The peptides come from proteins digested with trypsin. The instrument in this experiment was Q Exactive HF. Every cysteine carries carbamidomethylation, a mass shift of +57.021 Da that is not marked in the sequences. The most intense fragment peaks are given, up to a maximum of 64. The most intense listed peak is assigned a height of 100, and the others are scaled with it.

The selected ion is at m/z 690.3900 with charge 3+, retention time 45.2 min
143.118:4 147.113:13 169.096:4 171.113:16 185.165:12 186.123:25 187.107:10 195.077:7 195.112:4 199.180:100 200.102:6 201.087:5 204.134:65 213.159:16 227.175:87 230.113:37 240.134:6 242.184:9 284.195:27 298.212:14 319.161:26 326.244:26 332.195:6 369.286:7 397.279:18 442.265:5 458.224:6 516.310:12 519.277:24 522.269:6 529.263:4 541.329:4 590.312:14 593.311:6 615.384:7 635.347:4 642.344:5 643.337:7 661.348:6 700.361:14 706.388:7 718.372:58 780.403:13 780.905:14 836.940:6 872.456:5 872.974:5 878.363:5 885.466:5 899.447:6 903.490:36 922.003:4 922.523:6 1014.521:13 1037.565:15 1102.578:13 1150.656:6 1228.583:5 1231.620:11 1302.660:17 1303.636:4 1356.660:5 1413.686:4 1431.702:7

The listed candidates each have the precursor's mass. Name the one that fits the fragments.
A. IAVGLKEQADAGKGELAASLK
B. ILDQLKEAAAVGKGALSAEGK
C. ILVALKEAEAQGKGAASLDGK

Answer: C, ILVALKEAEAQGKGAASLDGK.

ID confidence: secure
Identified fragments: {"143.118": "internal VA-CO", "147.113": "y1", "171.113": "internal VA", "185.165": "internal LV-CO", "186.123": "y2-H2O", "187.107": "y2-NH3", "199.180": "a2", "200.102": "internal AQ", "201.087": "internal EA", "204.134": "y2", "213.159": "internal LV", "227.175": "b2", "230.113": "internal AAS", "242.184": "internal LK", "284.195": "internal LVA", "319.161": "y3", "326.244": "b3", "369.286": "a4", "397.279": "b4", "442.265": "internal ALKE", "458.224": "internal KEAE", "519.277": "y5", "590.312": "y6", "643.337": "y7-H2O", "661.348": "y7", "700.361": "y8-H2O", "718.372": "y8", "780.403": "y16++", "780.905": "y16++ isotope", "836.940": "y17++", "872.456": "y18++", "903.490": "y10", "922.003": "y19++", "1014.521": "y11-NH3", "1102.578": "y12", "1231.620": "y13", "1302.660": "y14", "1413.686": "y15-H2O", "1431.702": "y15"}